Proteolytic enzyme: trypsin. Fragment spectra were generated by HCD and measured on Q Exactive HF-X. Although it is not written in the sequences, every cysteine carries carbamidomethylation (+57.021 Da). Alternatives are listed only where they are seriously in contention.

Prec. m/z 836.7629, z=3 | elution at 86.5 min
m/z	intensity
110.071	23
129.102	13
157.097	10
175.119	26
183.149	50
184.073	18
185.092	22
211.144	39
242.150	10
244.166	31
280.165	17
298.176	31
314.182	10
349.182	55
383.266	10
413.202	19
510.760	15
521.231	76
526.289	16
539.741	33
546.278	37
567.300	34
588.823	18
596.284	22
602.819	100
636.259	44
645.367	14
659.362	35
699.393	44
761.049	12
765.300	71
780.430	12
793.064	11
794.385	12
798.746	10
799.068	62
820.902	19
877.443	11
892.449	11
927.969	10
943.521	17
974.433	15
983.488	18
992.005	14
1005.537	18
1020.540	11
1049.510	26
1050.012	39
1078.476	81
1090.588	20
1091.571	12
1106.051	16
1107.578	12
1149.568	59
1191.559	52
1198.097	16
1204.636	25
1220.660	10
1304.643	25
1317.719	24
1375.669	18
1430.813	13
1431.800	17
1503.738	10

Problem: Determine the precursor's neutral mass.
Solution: It comes to 2507.267 Da, via (m/z − 1.00728) × 3.

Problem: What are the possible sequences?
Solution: LPSLDQTLHQALLK[+114.0429]AEDGDSSR
Confidence: confident
Runners-up: none

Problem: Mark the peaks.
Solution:
110.071  Imm-H
157.097  int(PS-28)
175.119  y1
183.149  a2
185.092  int(PS)
211.144  b2
280.165  b3-18
298.176  b3
314.182  int(K[+114.0429]A)
349.182  y3
413.202  int(PSLD)
521.231  y5
526.289  b5
539.741  y9^2+
567.300  b10^2+
596.284  y10^2+
602.819  b11^2+
636.259  y6
659.362  b12^2+
765.300  y7
799.068  y21^3+
820.902  y14^2+
877.443  y15^2+
927.969  y16^2+
983.488  y17-17^2+
992.005  y17^2+
1005.537  b9
1049.510  y18^2+
1050.012  y18^2+ iso1
1078.476  y9
1106.051  y19^2+
1149.568  y20^2+
1191.559  y10
1198.097  y21^2+
1204.636  b11
1304.643  y11
1317.719  b12
1375.669  y12
1503.738  y13